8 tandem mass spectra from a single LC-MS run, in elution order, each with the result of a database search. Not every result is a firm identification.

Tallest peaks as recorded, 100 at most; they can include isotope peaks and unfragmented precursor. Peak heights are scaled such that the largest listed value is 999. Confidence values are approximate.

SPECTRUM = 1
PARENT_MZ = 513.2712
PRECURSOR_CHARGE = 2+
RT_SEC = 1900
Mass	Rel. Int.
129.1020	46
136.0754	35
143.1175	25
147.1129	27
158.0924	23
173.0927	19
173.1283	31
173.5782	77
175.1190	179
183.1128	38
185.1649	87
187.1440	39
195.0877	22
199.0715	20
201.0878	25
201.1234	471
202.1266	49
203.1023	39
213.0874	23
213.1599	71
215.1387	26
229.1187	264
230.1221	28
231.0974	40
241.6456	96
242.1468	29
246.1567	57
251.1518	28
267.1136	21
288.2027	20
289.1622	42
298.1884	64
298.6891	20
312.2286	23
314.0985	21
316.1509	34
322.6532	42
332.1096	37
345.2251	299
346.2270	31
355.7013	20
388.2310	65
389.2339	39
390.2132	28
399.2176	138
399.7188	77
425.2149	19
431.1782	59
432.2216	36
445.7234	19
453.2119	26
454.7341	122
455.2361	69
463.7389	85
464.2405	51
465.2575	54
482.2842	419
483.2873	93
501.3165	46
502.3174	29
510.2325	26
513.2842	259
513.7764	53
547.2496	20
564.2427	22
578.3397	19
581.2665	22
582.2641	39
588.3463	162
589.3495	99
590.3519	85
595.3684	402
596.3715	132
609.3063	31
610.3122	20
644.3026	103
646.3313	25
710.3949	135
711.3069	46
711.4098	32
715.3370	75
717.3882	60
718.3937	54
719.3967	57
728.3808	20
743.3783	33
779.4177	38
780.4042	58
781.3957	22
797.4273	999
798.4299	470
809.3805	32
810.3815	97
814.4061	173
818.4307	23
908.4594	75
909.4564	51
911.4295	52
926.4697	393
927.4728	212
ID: VESDIHGLR
Reliability: 0.99
Formula: C43H72N14O15; Organism: Mus musculus; Residues whose order the peaks leave open: none
Annotated peaks:
797.4273,y_7
201.1234,a_2
798.4299,y_7+i
482.2842,y_4
595.3684,y_5
926.4697,y_8
345.2251,y_3
229.1187,b_2
927.4728,y_8+i
175.1190,y_1
399.2176,y_7²⁺
710.3949,y_6
596.3715,y_5+i
454.7341,y_8-H2O²⁺
241.6456,y_4²⁺
483.2873,y_4+i
463.7389,y_8²⁺
399.7188,y_7²⁺+i
908.4594,y_8-H2O
455.2361,y_8-H2O²⁺+i
298.1884,y_5²⁺
431.1782,b_4
780.4042,y_7-NH3
465.2575,y_4-NH3
464.2405,y_8²⁺+i
909.4564,y_8-H2O+i
202.1266,a_2+i
779.4177,y_7-H2O
332.1096,internal ESD
316.1509,b_3
346.2270,y_3+i
242.1468,y_4²⁺+i
230.1221,b_2+i
390.2132,y_7-H2O²⁺
251.1518,internal IH
453.2119,internal SDIH
158.0924,y_1-NH3
195.0877,internal HG
314.0985,internal ESD-H2O
298.6891,y_5²⁺+i
288.2027,y_2
355.7013,y_6²⁺
578.3397,y_5-NH3

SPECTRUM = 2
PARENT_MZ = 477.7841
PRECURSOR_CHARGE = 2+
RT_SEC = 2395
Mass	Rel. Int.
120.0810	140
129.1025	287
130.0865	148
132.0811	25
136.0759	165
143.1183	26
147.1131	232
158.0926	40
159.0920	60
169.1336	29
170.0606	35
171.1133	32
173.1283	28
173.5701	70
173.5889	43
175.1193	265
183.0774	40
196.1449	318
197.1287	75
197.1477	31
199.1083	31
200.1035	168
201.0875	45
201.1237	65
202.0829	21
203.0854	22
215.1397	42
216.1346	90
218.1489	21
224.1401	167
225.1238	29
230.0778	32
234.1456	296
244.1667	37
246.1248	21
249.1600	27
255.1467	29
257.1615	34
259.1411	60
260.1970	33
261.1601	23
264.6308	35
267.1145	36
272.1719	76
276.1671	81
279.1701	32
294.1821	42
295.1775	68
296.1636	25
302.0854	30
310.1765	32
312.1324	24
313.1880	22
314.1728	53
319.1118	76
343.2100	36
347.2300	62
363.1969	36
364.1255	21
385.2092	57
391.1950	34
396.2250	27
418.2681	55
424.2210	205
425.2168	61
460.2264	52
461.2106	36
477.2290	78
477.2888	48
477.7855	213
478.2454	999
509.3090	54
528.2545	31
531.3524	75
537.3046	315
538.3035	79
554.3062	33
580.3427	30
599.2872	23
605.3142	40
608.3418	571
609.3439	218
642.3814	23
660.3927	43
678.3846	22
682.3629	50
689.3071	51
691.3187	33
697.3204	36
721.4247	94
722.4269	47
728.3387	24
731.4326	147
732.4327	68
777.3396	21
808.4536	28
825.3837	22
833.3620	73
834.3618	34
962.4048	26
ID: QLAE[Dehydrated]LAISK
Reliability: 0.75
Annotated peaks:
608.3418,b_6
537.3046,b_5
234.1456,y_2
129.1025,y_1-H2O
147.1131,y_1
609.3439,b_6+i
477.7855,precursor²⁺
424.2210,b_4
224.1401,b_2-H2O
130.0865,y_1-NH3
721.4247,b_7
216.1346,y_2-H2O
538.3035,b_5+i
531.3524,y_5
295.1775,b_3-H2O
201.1237,y_4-NH3²⁺
347.2300,y_3
418.2681,y_4
509.3090,a_5
722.4269,b_7+i
580.3427,a_6
225.1238,b_2-NH3
808.4536,b_8
396.2250,a_4
296.1636,b_3-NH3
642.3814,y_6
313.1880,b_3

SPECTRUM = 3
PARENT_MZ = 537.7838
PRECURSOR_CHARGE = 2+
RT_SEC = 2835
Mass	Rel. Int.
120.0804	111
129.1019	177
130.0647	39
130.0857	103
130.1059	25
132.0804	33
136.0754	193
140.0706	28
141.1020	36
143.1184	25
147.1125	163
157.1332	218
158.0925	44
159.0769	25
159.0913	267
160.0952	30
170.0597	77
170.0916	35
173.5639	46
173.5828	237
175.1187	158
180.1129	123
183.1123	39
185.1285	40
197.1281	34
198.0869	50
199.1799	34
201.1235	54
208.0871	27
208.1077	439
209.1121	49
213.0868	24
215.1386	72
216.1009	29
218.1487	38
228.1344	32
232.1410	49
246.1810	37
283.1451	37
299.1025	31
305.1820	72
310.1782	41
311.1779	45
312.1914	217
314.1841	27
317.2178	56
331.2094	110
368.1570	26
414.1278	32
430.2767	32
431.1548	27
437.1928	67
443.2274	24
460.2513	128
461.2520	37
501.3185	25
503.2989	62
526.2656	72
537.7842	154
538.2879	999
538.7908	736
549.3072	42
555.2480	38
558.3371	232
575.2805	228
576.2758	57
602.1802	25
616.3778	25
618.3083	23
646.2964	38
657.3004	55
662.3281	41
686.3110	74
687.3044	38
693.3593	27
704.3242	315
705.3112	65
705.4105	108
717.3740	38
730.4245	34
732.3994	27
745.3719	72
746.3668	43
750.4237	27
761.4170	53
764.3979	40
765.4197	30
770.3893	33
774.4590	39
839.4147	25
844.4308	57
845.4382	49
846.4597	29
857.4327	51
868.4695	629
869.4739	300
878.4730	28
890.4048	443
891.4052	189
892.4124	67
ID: QS[Dehydrated]LSQMLSAK
Reliability: 0.20
Alternative assignments: QSLS[Dehydrated]QMLSAK (prob. 0.15)
Annotated peaks for the first candidate:
129.1019,y_1-H2O
147.1125,y_1
537.7842,precursor²⁺
130.0857,y_1-NH3
526.2656,b_5
305.1820,y_3
657.3004,b_6
201.1235,y_2-NH3
857.4327,b_8
198.0869,b_2
549.3072,y_5
764.3979,y_7
218.1487,y_2
170.0916,a_2
770.3893,b_7
130.1059,y_1-H2O+i
839.4147,b_8-H2O

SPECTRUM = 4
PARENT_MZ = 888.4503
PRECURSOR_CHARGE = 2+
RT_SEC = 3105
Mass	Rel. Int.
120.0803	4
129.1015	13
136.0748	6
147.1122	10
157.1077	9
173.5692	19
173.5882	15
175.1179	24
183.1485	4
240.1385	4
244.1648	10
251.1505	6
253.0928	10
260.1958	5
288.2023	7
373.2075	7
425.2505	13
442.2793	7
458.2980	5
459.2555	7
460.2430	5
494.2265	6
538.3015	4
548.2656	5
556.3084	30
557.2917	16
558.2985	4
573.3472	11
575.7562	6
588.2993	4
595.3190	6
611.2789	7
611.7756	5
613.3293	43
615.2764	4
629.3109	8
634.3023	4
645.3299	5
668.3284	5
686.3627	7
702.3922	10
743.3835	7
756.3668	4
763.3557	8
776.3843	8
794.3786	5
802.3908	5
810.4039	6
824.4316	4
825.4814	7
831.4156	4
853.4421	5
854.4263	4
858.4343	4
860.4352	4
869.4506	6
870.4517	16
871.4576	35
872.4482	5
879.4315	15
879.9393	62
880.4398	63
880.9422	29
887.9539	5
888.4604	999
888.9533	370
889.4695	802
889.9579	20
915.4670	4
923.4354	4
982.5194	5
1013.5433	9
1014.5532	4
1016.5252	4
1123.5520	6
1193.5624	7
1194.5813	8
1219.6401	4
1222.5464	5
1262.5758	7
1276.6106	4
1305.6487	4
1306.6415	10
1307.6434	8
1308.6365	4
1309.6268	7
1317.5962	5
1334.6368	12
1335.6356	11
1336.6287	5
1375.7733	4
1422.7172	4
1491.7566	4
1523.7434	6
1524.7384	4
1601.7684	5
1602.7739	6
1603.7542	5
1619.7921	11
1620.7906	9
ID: RQWYESHYALPLGR
Reliability: 0.99
Formula: C82H118N24O21; Organism: Mus musculus; Residues whose order the peaks leave open: S6-H7, P11-G13
Annotated peaks:
888.4604,precursor²⁺
880.4398,precursor-NH3²⁺+i
879.9393,precursor-NH3²⁺
880.9422,precursor-NH3²⁺+2i
175.1179,y_1
879.4315,precursor-H2O²⁺
425.2505,y_4-NH3
1334.6368,b_10
1335.6356,b_10+i
1619.7921,y_13
1306.6415,a_10
1620.7906,y_13+i
1013.5433,y_9
157.1077,y_1-H2O
763.3557,b_5
1307.6434,a_10+i
611.2789,b_9²⁺
442.2793,y_4
136.0748,Imm-Y
1602.7739,y_13-NH3
494.2265,b_7²⁺
810.4039,y_13²⁺
575.7562,b_8²⁺
1317.5962,b_10-NH3
1336.6287,b_10+2i
611.7756,b_9²⁺+i
1601.7684,b_13
1308.6365,a_10+2i
1014.5532,y_9+i
1491.7566,y_12
1305.6487,y_11
634.3023,b_4

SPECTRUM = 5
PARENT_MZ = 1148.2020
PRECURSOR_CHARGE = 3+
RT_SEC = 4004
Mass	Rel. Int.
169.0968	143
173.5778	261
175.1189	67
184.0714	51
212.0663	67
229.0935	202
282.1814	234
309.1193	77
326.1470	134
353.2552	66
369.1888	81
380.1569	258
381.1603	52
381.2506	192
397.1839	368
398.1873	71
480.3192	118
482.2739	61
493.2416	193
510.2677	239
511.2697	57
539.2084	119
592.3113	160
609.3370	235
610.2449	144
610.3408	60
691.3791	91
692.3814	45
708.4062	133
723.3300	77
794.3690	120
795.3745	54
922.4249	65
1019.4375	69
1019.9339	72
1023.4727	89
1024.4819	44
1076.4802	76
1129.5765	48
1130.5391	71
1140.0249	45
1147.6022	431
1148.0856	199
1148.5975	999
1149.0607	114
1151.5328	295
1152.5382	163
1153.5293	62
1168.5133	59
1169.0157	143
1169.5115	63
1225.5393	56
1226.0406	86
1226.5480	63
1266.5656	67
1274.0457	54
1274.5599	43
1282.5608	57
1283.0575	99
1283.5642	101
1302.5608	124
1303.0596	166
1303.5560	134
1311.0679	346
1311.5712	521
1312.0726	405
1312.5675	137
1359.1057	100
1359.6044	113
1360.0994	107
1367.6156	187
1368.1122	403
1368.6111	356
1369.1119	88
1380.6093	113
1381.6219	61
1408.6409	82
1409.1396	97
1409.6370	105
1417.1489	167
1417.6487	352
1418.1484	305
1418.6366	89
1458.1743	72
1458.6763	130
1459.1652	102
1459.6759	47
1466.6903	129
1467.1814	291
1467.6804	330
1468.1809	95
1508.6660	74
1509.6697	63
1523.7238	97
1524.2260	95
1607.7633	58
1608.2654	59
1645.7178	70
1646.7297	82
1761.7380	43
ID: NNPAIVVIGNNGQINYDHQNDGATQALASC[Methylthio]QR at M+1
Reliability: 0.85
Formula: C141H225N47O50S2; Organism: Mus musculus; Residues whose order the peaks leave open: G12-I14, N15-D17, G22-A23, S29-Q31
Annotated peaks:
1311.5712,y_24²⁺+i
1312.0726,y_24²⁺+2i
1368.1122,y_25²⁺+i
397.1839,b_4
1368.6111,y_25²⁺+2i
1417.6487,y_26²⁺+i
1311.0679,y_24²⁺
1467.6804,y_27²⁺+2i
1418.1484,y_26²⁺+2i
1151.5328,y_11
1467.1814,y_27²⁺+i
380.1569,b_4-NH3
510.2677,b_5
609.3370,b_6
282.1814,internal PAI
229.0935,b_2
493.2416,b_5-NH3
381.2506,internal PAIV
1367.6156,y_25²⁺
1417.1489,y_26²⁺
1303.0596,y_24-NH3²⁺+i
1152.5382,y_11+i
592.3113,b_6-NH3
610.2449,y_5
169.0968,internal PA
1169.0157,y_21²⁺+i
1312.5675,y_24²⁺+3i
326.1470,b_3
1303.5560,y_24-NH3²⁺+2i
708.4062,b_7
1458.6763,y_27-NH3²⁺+i
1466.6903,y_27²⁺
1302.5608,y_24-NH3²⁺
794.3690,y_7
539.2084,y_4
480.3192,internal PAIVV
1380.6093,y_13
1359.6044,y_25-NH3²⁺+i
1360.0994,y_25-NH3²⁺+2i
1409.6370,y_26-NH3²⁺+2i
1283.5642,y_23²⁺+2i
1359.1057,y_25-NH3²⁺
1283.0575,y_23²⁺+i
1409.1396,y_26-NH3²⁺+i
1468.1809,y_27²⁺+3i
691.3791,b_7-NH3
1023.4727,y_9
1369.1119,y_25²⁺+3i
1226.0406,y_22²⁺+i
1408.6409,y_26-NH3²⁺
1646.7297,y_15+i
369.1888,a_4
309.1193,b_3-NH3
723.3300,y_6
1508.6660,y_14
1019.9339,y_18²⁺+i
1458.1743,y_27-NH3²⁺
398.1873,b_4+i
1645.7178,y_15
1019.4375,y_18²⁺
175.1189,y_1
1266.5656,y_12
212.0663,b_2-NH3
922.4249,y_8
1169.5115,y_21²⁺+2i
1509.6697,y_14+i
1226.5480,y_22²⁺+2i
482.2739,a_5
1381.6219,y_13+i
610.3408,b_6+i
1168.5133,y_21²⁺
1282.5608,y_23²⁺
511.2697,b_5+i
1225.5393,y_22²⁺
795.3745,y_7+i
1274.0457,y_23-NH3²⁺
381.1603,b_4-NH3+i
692.3814,b_7-NH3+i
1024.4819,y_9+i

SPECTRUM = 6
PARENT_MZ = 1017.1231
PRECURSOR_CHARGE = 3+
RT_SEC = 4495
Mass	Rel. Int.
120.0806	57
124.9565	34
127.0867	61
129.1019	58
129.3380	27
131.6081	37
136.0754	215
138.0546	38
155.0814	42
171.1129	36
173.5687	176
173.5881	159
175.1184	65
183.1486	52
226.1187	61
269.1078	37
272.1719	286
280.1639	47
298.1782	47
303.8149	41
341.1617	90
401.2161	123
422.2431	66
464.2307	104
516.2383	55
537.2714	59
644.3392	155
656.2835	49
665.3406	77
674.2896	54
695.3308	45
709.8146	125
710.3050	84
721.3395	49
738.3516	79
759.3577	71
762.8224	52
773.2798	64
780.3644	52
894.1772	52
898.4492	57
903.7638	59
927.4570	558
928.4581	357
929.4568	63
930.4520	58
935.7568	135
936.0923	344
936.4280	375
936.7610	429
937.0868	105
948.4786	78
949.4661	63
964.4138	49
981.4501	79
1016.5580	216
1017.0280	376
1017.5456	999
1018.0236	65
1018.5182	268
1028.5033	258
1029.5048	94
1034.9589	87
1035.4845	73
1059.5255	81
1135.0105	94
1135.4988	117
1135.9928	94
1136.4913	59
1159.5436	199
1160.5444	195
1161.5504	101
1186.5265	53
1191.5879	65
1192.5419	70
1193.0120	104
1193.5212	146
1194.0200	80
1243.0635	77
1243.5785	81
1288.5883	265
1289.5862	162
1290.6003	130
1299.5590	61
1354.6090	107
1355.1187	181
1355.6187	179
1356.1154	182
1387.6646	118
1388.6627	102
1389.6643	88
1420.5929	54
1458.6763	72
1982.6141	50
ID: WGPPQVDGGSPISC[Methylthio]YAVEMTPADKDEPR at M+1
Reliability: 0.99
Formula: C131H198N34O44S3; Organism: Mus musculus; Residues whose order the peaks leave open: W1-G2, P4-V6, G8-S10, P11-I12, S13-Y15, P21-A22
Annotated peaks:
927.4570,y_8
936.7610,y_26³⁺+3i
936.4280,y_26³⁺+2i
928.4581,y_8+i
936.0923,y_26³⁺+i
272.1719,y_2
1288.5883,y_11
1028.5033,y_9
136.0754,Imm-Y
1159.5436,y_10
1160.5444,y_10+i
1356.1154,y_25²⁺+3i
1355.1187,y_25²⁺+i
1355.6187,y_25²⁺+2i
1289.5862,y_11+i
644.3392,y_5
935.7568,y_26³⁺
1290.6003,y_11+2i
401.2161,y_3
1387.6646,y_12
1354.6090,y_25²⁺
464.2307,y_8²⁺
1388.6627,y_12+i
1161.5504,y_10+2i
1029.5048,y_9+i
1135.0105,y_21²⁺
341.1617,b_3
1389.6643,y_12+2i
981.4501,b_10
665.3406,b_6
1458.6763,y_13
759.3577,y_6
422.2431,internal PPQV
1191.5879,b_12
175.1184,y_1
929.4568,y_8+2i
226.1187,internal PQ
127.0867,internal GP-CO
537.2714,internal PPQVD
930.4520,y_8+3i
516.2383,y_4
780.3644,b_7
964.4138,b_10-NH3
721.3395,y_13-NH3²⁺
298.1782,internal SPI
280.1639,internal SPI-H2O
155.0814,internal GP
171.1129,internal AV

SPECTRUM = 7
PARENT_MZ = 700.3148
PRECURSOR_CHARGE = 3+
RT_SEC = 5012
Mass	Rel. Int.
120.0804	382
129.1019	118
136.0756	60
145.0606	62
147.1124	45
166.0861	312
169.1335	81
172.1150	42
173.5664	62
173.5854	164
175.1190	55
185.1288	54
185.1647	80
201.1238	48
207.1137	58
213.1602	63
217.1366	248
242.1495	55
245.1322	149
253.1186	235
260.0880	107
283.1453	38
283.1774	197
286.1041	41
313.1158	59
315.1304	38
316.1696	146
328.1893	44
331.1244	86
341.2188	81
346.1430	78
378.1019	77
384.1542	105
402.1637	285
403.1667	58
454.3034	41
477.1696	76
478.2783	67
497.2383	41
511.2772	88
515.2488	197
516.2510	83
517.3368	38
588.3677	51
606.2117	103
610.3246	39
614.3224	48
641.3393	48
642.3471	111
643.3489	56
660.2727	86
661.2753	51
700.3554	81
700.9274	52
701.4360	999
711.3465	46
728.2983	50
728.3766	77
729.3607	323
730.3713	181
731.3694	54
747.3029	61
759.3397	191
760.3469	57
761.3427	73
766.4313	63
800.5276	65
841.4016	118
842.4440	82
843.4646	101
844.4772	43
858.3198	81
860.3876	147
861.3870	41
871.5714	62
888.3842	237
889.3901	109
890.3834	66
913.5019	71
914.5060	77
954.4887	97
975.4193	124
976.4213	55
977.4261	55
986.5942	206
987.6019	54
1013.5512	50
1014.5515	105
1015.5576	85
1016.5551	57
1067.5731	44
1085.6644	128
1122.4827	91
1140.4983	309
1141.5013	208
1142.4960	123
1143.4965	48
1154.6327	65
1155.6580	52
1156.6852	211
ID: SGDAAIVDMVPGKPMC[Methylthio]VESF
Reliability: 0.99
Formula: C89H143N21O29S4; Organism: Mus musculus; Residues whose order the peaks leave open: S1-G2, D8-M9, P11-K13, P14-E18
Annotated peaks:
120.0804,Imm-F
166.0861,y_1
1140.4983,y_10
402.1637,b_5
253.1186,y_2
1141.5013,y_10+i
283.1774,internal PGK
515.2488,b_6
860.3876,b_9
1142.4960,y_10+2i
260.0880,b_3
384.1542,b_5-H2O
606.2117,internal PMC[Methylthio]VE
1122.4827,y_10-H2O
331.1244,b_4
516.2510,b_6+i
858.3198,y_7
346.1430,internal VDM
477.1696,internal PMC[Methylthio]V
145.0606,b_2
313.1158,b_4-H2O
403.1667,b_5+i
1143.4965,y_10+3i
614.3224,b_7
328.1893,internal IVD
497.2383,b_6-H2O
861.3870,b_9+i
315.1304,internal GDAA

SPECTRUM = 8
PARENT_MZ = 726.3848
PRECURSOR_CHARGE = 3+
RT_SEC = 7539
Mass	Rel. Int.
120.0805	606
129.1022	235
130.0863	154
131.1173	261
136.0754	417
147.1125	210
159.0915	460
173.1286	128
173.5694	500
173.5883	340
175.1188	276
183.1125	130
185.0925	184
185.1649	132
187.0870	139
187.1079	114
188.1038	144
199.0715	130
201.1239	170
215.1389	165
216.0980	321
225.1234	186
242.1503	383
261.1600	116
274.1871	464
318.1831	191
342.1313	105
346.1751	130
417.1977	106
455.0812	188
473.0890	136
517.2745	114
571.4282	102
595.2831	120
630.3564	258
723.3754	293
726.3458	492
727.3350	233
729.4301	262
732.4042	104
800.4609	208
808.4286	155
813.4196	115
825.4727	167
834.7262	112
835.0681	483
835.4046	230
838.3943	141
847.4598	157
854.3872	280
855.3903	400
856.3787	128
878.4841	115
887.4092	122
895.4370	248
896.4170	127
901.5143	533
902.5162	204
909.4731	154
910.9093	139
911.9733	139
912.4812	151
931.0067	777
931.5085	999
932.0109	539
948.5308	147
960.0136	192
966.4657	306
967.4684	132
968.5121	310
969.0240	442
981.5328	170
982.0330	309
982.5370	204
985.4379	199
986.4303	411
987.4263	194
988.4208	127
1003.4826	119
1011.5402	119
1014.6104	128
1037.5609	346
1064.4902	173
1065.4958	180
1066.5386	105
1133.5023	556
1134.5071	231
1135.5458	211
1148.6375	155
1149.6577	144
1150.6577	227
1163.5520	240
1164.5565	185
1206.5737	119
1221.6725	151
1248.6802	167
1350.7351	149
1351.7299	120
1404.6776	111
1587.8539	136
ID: NTTPDELLSAVLTAVLQDVR + a sodium ion in place of a proton (+21.982 Da) (site open)
Reliability: 0.90
Organism: Mus musculus
Annotated peaks:
931.5085,y_17²⁺+i
931.0067,y_17²⁺
932.0109,y_17²⁺+2i
901.5143,y_8
274.1871,y_2
216.0980,b_2
982.0330,y_18²⁺+i
175.1188,y_1
729.4301,y_6
630.3564,y_5
1163.5520,b_11
800.4609,y_7
982.5370,y_18²⁺+2i
902.5162,y_8+i
1164.5565,b_11+i
1065.4958,b_10+i
1064.4902,b_10
981.5328,y_18²⁺
188.1038,a_2
199.0715,b_2-NH3
517.2745,y_4

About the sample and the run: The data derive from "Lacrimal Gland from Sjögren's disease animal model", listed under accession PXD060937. Sample origin: Mus musculus. The study compares the lacrimal gland proteome of a mouse model of Sjögren's disease and aqueous-deficient dry eye with wild-type control mice. Lacrimal glands from 38-week-old male NOD-derived NOR/LtJ mice and age- and sex-matched BALB/c controls were analysed by label-free quantitative proteomics. Sample conditions: material: lacrimal gland; strain: BALB/c; health: healthy control; time: 38 weeks of age; extract: urea lysate, S-Trap tryptic digest. Digestion was done with trypsin. Fragmentation was carried out by HCD, with Orbitrap Fusion ETD as the instrument.